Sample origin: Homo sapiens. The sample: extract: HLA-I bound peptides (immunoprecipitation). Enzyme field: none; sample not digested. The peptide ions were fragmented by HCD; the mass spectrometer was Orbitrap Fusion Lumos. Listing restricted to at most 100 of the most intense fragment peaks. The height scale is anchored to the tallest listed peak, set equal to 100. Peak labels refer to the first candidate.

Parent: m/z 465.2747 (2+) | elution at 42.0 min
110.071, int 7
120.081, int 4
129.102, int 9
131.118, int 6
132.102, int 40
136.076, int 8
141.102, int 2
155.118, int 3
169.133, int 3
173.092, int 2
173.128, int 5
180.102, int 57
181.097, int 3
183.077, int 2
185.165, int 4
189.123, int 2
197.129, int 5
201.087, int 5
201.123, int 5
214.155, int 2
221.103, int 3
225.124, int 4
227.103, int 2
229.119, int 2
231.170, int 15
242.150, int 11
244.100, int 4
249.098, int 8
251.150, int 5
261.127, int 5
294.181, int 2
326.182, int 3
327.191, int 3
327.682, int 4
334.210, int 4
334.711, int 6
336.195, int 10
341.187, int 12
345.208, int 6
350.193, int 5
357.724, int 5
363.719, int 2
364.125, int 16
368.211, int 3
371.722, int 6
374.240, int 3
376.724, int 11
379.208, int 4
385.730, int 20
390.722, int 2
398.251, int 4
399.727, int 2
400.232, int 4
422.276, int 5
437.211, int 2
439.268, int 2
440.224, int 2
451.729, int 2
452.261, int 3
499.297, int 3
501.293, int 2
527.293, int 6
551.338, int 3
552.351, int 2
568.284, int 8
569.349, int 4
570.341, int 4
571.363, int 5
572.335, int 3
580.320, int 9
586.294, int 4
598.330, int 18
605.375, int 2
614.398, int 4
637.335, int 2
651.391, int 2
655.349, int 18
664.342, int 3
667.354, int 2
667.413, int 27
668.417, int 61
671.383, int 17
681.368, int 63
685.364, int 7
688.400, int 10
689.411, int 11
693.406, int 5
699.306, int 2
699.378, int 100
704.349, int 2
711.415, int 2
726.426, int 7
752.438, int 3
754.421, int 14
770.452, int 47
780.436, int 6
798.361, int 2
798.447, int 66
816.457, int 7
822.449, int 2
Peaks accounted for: 132.10 (y1); 173.09 (AT internal); 173.13 (TV-CO internal); 183.08 (EA-H2O internal); 201.09 (EA internal); 201.12 (TV internal); 214.16 (a2); 225.12 (b2-NH3); 231.17 (y2); 242.15 (b2); 341.19 (b6-H2O^2); 350.19 (b6^2); 390.72 (b7-H2O^2); 398.25 (b3); 399.73 (b7^2); 499.30 (a4); 527.29 (b4); 580.32 (b5-H2O); 598.33 (b5); 671.38 (a6); 681.37 (b6-H2O); 688.40 (y6); 699.38 (b6); 770.45 (a7); 780.44 (b7-H2O); 798.45 (b7); 816.46 (y7)
Ranked matches:
#1 LQREATVI	0.99
PTMs: none | Chemical formula: C40H72N12O13 | Mass error: +0.7 ppm | Explained intensity: 49% | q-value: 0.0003 | From protein: Serum response factor-binding protein 1 (SRFBP1, Q8NEF9) | Location: 158-165 | Measured neutral mass: 928.535 Da